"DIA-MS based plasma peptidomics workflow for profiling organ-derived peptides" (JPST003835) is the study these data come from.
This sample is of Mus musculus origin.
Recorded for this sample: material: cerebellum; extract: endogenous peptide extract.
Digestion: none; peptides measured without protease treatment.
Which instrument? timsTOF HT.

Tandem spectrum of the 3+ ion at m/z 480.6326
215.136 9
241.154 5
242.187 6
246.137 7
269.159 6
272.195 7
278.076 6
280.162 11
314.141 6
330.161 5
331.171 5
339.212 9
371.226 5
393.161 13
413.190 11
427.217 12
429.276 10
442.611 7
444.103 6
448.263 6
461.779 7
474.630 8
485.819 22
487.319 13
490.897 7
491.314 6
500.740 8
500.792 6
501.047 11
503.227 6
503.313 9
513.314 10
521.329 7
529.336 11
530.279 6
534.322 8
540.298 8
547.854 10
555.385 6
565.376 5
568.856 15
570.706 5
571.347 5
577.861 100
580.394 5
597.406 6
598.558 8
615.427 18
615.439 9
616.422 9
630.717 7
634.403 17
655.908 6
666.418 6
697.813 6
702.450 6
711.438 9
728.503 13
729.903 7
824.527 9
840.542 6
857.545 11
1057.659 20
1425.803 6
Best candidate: TALPSLELKLNLK, very high, 99%
Modifications: none; Precursor error: +0.0 ppm; Explained intensity: 41%; Backbone bonds with an ion: 7 of 12; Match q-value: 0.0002; Protein: ATP synthase subunit s, mitochondrial (Dmac2l, Q9CRA7); Position in protein: 188-200
Matched peaks:
  242.187 y2-H2O
  371.226 int. ELK
  427.217 int. PSLE
  429.276 y7^2
  474.630 precursor-H2O^3
  485.819 y8^2
  487.319 y4
  529.336 y9^2
  568.856 y10-H2O^2
  577.861 y10^2
  634.403 y11^2
  728.503 y6
  857.545 y7
  1057.659 y9